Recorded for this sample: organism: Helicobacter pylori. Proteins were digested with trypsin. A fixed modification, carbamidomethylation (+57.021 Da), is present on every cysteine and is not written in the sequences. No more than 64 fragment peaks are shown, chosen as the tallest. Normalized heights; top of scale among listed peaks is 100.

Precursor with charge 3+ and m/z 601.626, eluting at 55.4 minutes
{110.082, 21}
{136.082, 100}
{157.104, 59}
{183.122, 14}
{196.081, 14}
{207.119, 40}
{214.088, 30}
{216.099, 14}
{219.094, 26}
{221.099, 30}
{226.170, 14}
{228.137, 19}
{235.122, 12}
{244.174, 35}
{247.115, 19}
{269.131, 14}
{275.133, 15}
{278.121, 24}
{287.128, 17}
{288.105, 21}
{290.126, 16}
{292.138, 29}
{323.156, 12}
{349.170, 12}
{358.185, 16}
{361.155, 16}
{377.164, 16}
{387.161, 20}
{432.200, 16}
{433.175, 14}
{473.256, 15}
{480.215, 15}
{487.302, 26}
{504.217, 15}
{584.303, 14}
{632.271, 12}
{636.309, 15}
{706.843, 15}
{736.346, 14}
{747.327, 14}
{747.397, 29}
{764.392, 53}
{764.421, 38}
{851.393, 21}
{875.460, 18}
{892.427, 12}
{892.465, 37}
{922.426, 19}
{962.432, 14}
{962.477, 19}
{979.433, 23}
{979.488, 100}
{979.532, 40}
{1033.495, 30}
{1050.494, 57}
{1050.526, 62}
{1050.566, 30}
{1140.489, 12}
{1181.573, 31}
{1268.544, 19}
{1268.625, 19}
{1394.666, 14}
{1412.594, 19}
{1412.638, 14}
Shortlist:
#1 VGAYGSSMASQYNSRPK (confidence 99%)
Mods: none; Calculated mass: 1801.8417 Da; Cleavages seen: 9 of 16; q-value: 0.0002; Measured neutral mass: 1801.856 Da; Order taken from the database: V1-A3, G5-S6, Y12-N13, S14-K17
Ion assignments:
{110.082, 21} (unassigned)
{136.082, 100} (unassigned)
{157.104, 59} (unassigned)
{183.122, 14} (unassigned)
{196.081, 14} (unassigned)
{207.119, 40} (unassigned)
{214.088, 30} (unassigned)
{216.099, 14} (unassigned)
{219.094, 26} (unassigned)
{221.099, 30} (unassigned)
{226.170, 14} (unassigned)
{228.137, 19} (b3)
{235.122, 12} (unassigned)
{244.174, 35} (unassigned)
{247.115, 19} (unassigned)
{269.131, 14} (unassigned)
{275.133, 15} (unassigned)
{278.121, 24} (unassigned)
{287.128, 17} (unassigned)
{288.105, 21} (unassigned)
{290.126, 16} (unassigned)
{292.138, 29} (unassigned)
{323.156, 12} (unassigned)
{349.170, 12} (unassigned)
{358.185, 16} (internal-NSR)
{361.155, 16} (unassigned)
{377.164, 16} (unassigned)
{387.161, 20} (unassigned)
{432.200, 16} (unassigned)
{433.175, 14} (unassigned)
{473.256, 15} (unassigned)
{480.215, 15} (unassigned)
{487.302, 26} (y4)
{504.217, 15} (unassigned)
{584.303, 14} (unassigned)
{632.271, 12} (unassigned)
{636.309, 15} (unassigned)
{706.843, 15} (y13 2+)
{736.346, 14} (unassigned)
{747.327, 14} (unassigned)
{747.397, 29} (unassigned)
{764.392, 53} (y6)
{764.421, 38} (unassigned)
{851.393, 21} (unassigned)
{875.460, 18} (unassigned)
{892.427, 12} (unassigned)
{892.465, 37} (y7)
{922.426, 19} (unassigned)
{962.432, 14} (unassigned)
{962.477, 19} (y8-NH3)
{979.433, 23} (unassigned)
{979.488, 100} (y8)
{979.532, 40} (unassigned)
{1033.495, 30} (y9-NH3)
{1050.494, 57} (unassigned)
{1050.526, 62} (y9)
{1050.566, 30} (unassigned)
{1140.489, 12} (unassigned)
{1181.573, 31} (y10)
{1268.544, 19} (unassigned)
{1268.625, 19} (y11)
{1394.666, 14} (y13-H2O)
{1412.594, 19} (unassigned)
{1412.638, 14} (y13)